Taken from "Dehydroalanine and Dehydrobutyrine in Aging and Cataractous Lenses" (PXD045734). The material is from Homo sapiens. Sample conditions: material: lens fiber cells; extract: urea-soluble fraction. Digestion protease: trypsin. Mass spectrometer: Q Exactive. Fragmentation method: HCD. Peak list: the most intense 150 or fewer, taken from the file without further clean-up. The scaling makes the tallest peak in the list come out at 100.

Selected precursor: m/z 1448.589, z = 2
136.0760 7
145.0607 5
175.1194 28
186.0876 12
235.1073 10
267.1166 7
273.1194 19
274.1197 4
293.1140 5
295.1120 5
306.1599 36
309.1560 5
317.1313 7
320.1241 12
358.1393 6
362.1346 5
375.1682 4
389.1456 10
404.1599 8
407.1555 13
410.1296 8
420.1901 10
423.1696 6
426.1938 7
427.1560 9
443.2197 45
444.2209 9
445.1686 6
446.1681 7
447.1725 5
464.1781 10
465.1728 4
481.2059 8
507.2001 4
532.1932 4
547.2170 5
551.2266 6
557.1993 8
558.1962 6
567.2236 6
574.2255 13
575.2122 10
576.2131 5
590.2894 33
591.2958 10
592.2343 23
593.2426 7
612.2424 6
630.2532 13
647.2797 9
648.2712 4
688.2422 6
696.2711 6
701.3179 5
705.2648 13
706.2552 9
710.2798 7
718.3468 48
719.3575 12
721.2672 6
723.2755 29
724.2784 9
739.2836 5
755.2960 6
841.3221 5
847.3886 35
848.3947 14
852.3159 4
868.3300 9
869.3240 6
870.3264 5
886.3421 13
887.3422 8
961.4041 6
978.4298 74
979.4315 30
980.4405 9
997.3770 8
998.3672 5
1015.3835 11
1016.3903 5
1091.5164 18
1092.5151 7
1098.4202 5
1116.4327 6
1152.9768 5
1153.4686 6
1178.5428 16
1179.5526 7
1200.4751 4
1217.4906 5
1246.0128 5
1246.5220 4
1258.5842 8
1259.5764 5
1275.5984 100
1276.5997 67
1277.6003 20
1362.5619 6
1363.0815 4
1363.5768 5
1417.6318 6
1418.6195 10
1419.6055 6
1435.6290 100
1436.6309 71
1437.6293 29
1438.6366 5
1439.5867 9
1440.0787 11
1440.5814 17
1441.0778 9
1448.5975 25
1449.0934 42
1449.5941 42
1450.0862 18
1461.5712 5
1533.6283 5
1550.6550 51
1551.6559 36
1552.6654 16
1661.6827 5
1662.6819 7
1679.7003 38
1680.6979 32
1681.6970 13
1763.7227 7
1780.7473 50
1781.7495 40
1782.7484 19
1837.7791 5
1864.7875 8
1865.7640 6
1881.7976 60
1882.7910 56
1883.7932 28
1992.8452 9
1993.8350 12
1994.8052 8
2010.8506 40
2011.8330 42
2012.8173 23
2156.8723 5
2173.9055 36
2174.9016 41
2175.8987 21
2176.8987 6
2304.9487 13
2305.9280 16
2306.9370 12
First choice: GDFSGQMYETTEDC[Carbamidomethyl]PSIMEQFHMR [secure, 99%]
Chemical formula: C121H178N32O43S4
Explained intensity: 85%
From protein: Gamma-crystallin S (CRYGS, P22914)
Protein positions: 102-125
Species: Homo sapiens
Measured neutral mass: 2895.163 Da
Labelled peaks: y11 1435.6290; y10 1275.5984; y7 978.4298; y11 iso1 1436.6309; y10 iso1 1276.5997; y15 1881.7976; y15 iso1 1882.7910; y12 1550.6550; y14 1780.7473; y5 718.3468; y3 443.2197; p 2+ iso1 1449.0934; p 2+ iso2 1449.5941; y17 iso1 2174.9016; y14 iso1 1781.7495; y16 2010.8506; y13 1679.7003; y2 306.1599; y17 2173.9055; y12 iso1 1551.6559; y6 847.3886; y4 590.2894; y13 iso1 1680.6979; y7 iso1 979.4315; y11 iso2 1437.6293; b7 723.2755; y15 iso2 1883.7932; y1 175.1194; p 2+ 1448.5975; b6 592.2343; y17 iso2 2175.8987; y10 iso2 1277.6003; internal SGQ 273.1194; y14 iso2 1782.7484; y8 1091.5164; p 2+ iso3 1450.0862; p-H2O 2+ iso2 1440.5814; y12 iso2 1552.6654; y9 1178.5428; y6 iso1 848.3947; b7-H2O 705.2648; b8 886.3421; y13 iso2 1681.6970; y18 2304.9487; b4 407.1555; b6-H2O 574.2255; y16-H2O iso1 1993.8350; b3 320.1241; internal GQ 186.0876; b9 1015.3835; p-H2O 2+ iso1 1440.0787; b4-H2O 389.1456; b6-NH3 575.2122; y4 iso1 591.2958; internal FS 235.1073; internal FSGQ 420.1901; b5 464.1781; y16-H2O 1992.8452; b7-NH3 706.2552; y3 iso1 444.2209; b8-H2O 868.3300; b7 iso1 724.2784; p-H2O 2+ iso3 1441.0778; p-H2O 2+ 1439.5867; y7 iso2 980.4405; b8 iso1 887.3422; internal SGQM 404.1599; y10-NH3 1258.5842; b9-H2O 997.3770; y3-NH3 426.1938; y8 iso1 1092.5151; internal MY-CO 267.1166; imm Y 136.0760; y9 iso1 1179.5526; b5-H2O 446.1681; y13-NH3 1662.6819; y14-NH3 1763.7227; b6 iso1 593.2426; y7-NH3 961.4041; y22 2+ 1362.5619; y11-H2O 1417.6318; internal QMY 423.1696; y18 2+ iso1 1153.4686; y17 iso3 2176.8987; b10 1116.4327; internal MY 295.1120; b11 1217.4906; internal YE 293.1140; y13-H2O 1661.6827; b10-H2O 1098.4202; b6-NH3 iso1 576.2131; y12-NH3 1533.6283; y17-NH3 2156.8723; internal TTED 447.1725; b9-NH3 998.3672; a2 145.0607; y18 2+ 1152.9768; y5-NH3 701.3179; y11 iso3 1438.6366; b9 iso1 1016.3903; internal SGQ iso1 274.1197